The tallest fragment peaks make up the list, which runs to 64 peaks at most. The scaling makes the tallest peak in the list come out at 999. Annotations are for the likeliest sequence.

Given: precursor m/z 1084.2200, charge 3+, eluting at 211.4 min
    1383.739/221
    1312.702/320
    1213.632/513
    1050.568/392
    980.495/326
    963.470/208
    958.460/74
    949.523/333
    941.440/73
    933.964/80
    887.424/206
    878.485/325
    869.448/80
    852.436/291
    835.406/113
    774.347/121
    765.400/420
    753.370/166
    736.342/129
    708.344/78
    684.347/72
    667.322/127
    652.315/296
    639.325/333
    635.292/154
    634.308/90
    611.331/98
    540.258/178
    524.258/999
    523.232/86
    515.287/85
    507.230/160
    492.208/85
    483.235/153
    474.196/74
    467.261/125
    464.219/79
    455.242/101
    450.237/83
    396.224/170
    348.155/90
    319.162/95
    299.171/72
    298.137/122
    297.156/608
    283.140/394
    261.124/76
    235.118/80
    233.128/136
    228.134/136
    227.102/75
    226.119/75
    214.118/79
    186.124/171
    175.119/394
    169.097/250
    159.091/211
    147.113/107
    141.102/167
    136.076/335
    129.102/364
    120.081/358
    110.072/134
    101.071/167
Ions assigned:
- 101.071: Q immonium
- 110.072: H immonium
- 136.076: Y immonium
- 141.102: a2
- 159.091: W immonium
- 169.097: b2
- 175.119: y1
- 186.124: internal VN-CO
- 214.118: internal VN
- 226.119: internal QP
- 228.134: internal VQ
- 233.128: internal PY-CO
- 235.118: internal PH
- 261.124: internal PY
- 283.140: internal PAN
- 297.156: b3
- 299.171: internal ANL
- 348.155: internal PYS
- 396.224: internal PANL
- 455.242: a4
- 467.261: internal PANLA
- 483.235: b4
- 492.208: internal PYSGS
- 507.230: y4-NH3
- 523.232: b5-NH3
- 524.258: y4
- 540.258: b5
- 611.331: a6
- 634.308: y5-H2O
- 635.292: y5-NH3
- 639.325: b6
- 652.315: y5
- 736.342: b7-NH3
- 753.370: b7
- 765.400: y6
- 835.406: b8-NH3
- 852.436: b8
- 878.485: y7
- 949.523: y8
- 963.470: b9-NH3
- 980.495: b9
- 1050.568: y9
- 1213.632: y10
- 1312.702: y11
- 1383.739: y12
Putative peptide: PAQWGVNVQPYSGSPANLAVYTALLQPHDR as its M+1 isotope 90%
Molecular formula: C147H221N41O43
Calculated monoisotopic mass: 3248.6367 Da
Share of listed intensity explained: 81%
Source protein: Serine hydroxymethyltransferase, mitochondrial (SHMT2, P34897)
Precursor neutral mass: 3249.638 Da (M+1 peak)

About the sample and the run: Biological source: Homo sapiens. The sample: strain: ZR-75-1; material: cultured breast cancer cells; health: breast carcinoma cell line; method: label-free LC-MS/MS, Q Exactive. Spectra were acquired by HCD fragmentation.